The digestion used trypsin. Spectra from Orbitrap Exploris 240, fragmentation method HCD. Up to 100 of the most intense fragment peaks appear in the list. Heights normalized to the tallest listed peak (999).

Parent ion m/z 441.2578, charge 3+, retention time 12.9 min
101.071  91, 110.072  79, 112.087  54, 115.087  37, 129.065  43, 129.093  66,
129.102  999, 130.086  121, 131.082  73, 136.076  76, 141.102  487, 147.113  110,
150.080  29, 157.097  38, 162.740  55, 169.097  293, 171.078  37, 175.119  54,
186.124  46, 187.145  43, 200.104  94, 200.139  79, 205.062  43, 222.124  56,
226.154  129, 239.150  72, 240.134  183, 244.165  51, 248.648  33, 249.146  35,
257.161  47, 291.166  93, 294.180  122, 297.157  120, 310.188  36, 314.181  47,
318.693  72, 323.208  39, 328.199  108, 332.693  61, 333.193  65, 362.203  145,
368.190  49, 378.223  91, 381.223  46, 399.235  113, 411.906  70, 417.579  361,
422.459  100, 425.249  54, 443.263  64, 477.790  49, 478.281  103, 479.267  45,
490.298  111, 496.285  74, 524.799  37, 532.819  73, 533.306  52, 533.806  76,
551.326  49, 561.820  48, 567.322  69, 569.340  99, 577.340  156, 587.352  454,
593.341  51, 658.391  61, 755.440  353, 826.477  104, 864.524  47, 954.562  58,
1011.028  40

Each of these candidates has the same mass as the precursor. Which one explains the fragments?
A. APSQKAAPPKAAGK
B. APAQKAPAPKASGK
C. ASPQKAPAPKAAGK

APAQKAPAPKASGK, labeled B. Counting the matched b and y ions gives 3 for A, 20 for B and 1 for C.

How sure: 99%
Identified fragments: 101.071 immonium Q; 129.102 y1-18; 130.086 y1-17; 141.102 a2; 147.113 y1; 169.097 b2; 186.124 y2-18; 200.104 internal-AQ; 200.139 internal-KA; 222.124 b3-18; 226.154 internal-PK; 240.134 b3; 248.648 b5^2+; 257.161 internal-QK; 291.166 y3; 294.180 y6^2+; 297.157 internal-PAQ; 328.199 internal-AQK; 332.693 b7^2+; 362.203 y4; 368.190 b4; 378.223 y8^2+; 399.235 internal-AQKA; 417.579 y13^3+; 425.249 internal-PAQK; 477.790 y10^2+; 478.281 b5-18; 479.267 b5-17; 490.298 y5; 496.285 b5; 532.819 y11-18^2+; 533.306 y11-17^2+; 567.322 b6; 569.340 y6-18; 577.340 y12^2+; 587.352 y6; 593.341 internal-PAQKAP; 658.391 y7; 755.440 y8; 826.477 y9; 954.562 y10